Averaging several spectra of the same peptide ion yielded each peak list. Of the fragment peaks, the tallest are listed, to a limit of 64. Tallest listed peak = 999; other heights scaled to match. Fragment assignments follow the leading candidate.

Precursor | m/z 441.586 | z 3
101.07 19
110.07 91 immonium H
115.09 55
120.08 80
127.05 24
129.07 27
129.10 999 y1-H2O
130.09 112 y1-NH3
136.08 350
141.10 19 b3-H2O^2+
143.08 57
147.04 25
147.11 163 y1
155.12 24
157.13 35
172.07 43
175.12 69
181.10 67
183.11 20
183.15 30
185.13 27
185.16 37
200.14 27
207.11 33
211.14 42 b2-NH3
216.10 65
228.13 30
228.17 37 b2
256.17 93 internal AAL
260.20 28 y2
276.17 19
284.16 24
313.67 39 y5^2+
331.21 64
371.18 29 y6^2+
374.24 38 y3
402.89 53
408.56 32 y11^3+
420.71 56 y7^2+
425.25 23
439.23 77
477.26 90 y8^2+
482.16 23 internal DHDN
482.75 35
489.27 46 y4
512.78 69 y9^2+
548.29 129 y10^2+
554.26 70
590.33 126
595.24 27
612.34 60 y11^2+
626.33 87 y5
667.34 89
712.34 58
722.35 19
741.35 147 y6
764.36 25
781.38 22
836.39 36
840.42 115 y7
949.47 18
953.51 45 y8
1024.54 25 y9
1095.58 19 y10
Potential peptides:
  VKAALVDHDNIK	confident
Mods: none | Chemical formula: C58H99N17O18 | Calculated monoisotopic mass: 1321.7354 Da | Source protein: Osmotically-inducible protein Y (osmY, P0AFH8) | Position in protein: 63-74 | Protein's organism: Escherichia coli | Residues the ladder does not order: none

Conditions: Source organism: Escherichia coli. The data were collected using HCD fragmentation.